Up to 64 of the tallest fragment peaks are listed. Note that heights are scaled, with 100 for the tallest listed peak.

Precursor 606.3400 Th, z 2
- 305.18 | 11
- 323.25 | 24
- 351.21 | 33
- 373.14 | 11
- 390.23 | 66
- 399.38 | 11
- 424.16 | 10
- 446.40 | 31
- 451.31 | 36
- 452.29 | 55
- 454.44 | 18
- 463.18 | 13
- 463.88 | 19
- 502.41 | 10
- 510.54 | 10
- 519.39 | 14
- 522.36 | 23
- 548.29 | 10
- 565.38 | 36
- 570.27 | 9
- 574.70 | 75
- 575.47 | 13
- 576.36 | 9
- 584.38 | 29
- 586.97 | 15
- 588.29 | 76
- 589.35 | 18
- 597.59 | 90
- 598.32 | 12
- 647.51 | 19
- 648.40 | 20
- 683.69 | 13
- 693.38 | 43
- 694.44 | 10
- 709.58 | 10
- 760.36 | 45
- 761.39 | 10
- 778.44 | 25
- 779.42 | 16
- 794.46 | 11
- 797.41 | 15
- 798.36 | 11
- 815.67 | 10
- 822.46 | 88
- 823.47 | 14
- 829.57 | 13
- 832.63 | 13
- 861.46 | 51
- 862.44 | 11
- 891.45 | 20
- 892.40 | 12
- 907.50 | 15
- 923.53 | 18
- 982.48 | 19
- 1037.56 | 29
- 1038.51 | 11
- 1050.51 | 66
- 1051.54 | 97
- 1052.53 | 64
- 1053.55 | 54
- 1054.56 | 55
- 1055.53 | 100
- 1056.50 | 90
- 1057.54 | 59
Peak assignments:
390.23 y3+
519.39 y4+
760.36 y6+
452.29 b1+
565.38 b2+
693.38 b3+
822.46 b4+
923.53 b5+
1037.56 b6+
373.14 y3-NH3+
794.46 a4+
597.59 precursor-H2O++
694.44 b3+ M+1
761.39 y6+ M+1
823.47 b4+ M+1
1038.51 b6+ M+1
Ranking: {"[TMTpro]-FLQETNR": "high, 99%"}
Formula: C47[13C]7H87N13[15N]2O16 | Calculated monoisotopic mass: 1210.6631 Da | Matched intensity: 28% | Bond coverage: 6 of 6 | Protein's organism: Rattus norvegicus

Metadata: Sample source (organism): Rattus norvegicus. The sample: strain: Sprague Dawley; material: supraoptic nucleus (neuronal cell bodies); group: treatments mixed within TMT plex: control and 48 h water deprivation; fraction: 13. Proteolysis: trypsin. Spectra were recorded on Orbitrap Fusion Lumos using CID fragmentation. The fragment scans are low resolution (about ±0.5 m/z).